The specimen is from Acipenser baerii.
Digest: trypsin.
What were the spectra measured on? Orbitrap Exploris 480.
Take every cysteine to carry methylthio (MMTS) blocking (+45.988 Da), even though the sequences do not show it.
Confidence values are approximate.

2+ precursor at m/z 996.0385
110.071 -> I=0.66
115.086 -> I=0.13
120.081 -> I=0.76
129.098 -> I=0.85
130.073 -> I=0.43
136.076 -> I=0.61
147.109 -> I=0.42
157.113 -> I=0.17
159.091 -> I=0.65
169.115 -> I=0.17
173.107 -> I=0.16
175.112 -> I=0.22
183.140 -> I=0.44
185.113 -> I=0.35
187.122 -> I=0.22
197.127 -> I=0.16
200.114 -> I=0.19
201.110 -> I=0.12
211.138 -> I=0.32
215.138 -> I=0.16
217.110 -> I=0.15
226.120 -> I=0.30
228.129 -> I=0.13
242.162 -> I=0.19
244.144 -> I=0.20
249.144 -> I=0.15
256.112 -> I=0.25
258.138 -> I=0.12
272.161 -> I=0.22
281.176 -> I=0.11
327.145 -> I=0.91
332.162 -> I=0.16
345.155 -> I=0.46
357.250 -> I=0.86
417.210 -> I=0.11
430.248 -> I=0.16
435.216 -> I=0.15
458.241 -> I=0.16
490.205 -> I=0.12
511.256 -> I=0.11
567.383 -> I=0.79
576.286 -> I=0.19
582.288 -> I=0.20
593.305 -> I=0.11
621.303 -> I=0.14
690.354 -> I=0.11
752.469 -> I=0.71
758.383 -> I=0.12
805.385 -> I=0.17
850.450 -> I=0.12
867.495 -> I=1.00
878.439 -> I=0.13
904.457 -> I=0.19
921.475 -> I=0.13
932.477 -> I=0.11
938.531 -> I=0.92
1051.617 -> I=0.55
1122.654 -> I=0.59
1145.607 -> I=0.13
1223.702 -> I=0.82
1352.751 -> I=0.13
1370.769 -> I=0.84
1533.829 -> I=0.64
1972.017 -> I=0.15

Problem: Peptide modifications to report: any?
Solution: Yes, it has deamidation on N11.

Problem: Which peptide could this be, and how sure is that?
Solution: WSALYFTALAN[Deamidated]GQPLPIK (99%)

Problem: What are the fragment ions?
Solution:
- 357.250: y3
- 567.383: y5
- 752.469: y7
- 867.495: y8
- 938.531: y9
- 1051.617: y10
- 1122.654: y11
- 1223.702: y12
- 1370.769: y13
- 1533.829: y14
- 345.155: b3
- 458.241: b4
- 621.303: b5
- 1352.751: y13-H2O
- 327.145: b3-H2O
- 430.248: a4
- 593.305: a5
- 226.120: int QP
- 272.161: int SAL
- 120.081: immonium F
- 136.076: immonium Y
- 159.091: immonium W

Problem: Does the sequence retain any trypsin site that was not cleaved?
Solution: It has none.

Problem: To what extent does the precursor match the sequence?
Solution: Computed m/z 996.0355, giving +3.0 ppm error.

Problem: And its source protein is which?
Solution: Myosin light chain kinase, smooth muscle (EOD39_9248, A0A662YXF4, Acipenser ruthenus), residues 85 to 102; the same sequence is also encoded elsewhere (other genes: 1).